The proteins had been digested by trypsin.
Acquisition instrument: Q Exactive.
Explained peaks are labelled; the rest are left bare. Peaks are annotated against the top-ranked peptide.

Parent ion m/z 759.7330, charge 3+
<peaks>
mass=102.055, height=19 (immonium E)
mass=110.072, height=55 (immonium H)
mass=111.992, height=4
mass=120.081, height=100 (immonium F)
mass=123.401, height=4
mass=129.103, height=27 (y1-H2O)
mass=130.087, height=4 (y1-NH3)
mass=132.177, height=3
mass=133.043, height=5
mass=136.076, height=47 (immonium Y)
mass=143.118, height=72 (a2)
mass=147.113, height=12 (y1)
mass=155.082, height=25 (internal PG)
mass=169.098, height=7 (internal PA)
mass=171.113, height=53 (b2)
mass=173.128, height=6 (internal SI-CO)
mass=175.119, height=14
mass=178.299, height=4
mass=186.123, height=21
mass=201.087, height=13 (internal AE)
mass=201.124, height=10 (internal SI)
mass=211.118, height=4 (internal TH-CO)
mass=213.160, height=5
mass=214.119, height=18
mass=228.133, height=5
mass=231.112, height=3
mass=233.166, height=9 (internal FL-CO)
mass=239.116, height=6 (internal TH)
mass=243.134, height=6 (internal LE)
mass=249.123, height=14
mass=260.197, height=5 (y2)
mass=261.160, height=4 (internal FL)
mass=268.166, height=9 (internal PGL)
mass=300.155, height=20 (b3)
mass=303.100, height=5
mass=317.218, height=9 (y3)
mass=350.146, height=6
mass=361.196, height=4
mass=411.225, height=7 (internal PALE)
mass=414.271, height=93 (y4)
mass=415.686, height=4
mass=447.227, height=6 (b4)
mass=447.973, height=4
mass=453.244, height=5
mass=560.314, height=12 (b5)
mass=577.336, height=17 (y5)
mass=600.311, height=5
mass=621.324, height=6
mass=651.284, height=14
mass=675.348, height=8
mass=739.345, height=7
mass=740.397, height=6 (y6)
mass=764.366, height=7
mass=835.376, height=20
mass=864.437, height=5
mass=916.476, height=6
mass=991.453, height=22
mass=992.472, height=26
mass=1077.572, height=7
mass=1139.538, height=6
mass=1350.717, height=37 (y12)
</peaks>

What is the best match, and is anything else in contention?
1. VAEFLETHPALESIYYPGLK (0.99)